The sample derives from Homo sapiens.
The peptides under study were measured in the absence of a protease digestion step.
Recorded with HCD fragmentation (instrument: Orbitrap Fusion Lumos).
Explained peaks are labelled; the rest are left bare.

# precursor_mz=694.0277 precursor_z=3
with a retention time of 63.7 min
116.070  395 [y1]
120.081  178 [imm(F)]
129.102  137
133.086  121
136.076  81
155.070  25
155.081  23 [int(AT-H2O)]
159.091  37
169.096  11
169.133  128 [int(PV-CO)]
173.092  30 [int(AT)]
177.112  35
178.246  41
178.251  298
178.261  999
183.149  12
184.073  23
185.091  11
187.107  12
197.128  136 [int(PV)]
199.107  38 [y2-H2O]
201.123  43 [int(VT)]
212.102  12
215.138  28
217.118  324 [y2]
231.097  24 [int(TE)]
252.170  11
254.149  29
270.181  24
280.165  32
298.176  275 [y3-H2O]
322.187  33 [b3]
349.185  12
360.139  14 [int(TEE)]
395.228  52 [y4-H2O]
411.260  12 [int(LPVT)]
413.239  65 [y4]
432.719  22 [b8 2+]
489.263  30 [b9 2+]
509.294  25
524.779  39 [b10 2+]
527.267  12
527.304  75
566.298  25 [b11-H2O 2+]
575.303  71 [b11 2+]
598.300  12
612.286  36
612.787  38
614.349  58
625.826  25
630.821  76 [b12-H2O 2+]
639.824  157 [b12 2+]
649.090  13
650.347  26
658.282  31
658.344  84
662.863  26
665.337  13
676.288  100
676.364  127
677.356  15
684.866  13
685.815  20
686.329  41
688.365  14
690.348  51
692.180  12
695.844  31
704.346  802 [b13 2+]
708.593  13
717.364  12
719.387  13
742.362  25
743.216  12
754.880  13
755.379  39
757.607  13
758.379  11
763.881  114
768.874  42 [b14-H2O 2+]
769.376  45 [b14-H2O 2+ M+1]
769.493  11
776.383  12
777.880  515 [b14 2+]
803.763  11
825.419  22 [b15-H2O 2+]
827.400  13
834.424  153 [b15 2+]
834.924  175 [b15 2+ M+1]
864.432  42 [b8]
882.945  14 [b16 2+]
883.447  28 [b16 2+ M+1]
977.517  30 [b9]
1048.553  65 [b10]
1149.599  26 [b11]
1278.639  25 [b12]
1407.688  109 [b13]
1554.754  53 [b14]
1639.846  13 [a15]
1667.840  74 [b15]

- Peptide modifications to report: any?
  The answer is no.

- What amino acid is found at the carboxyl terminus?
  Proline (P)

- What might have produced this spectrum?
  1. LAHGERAELATEEFLPVTP (firm)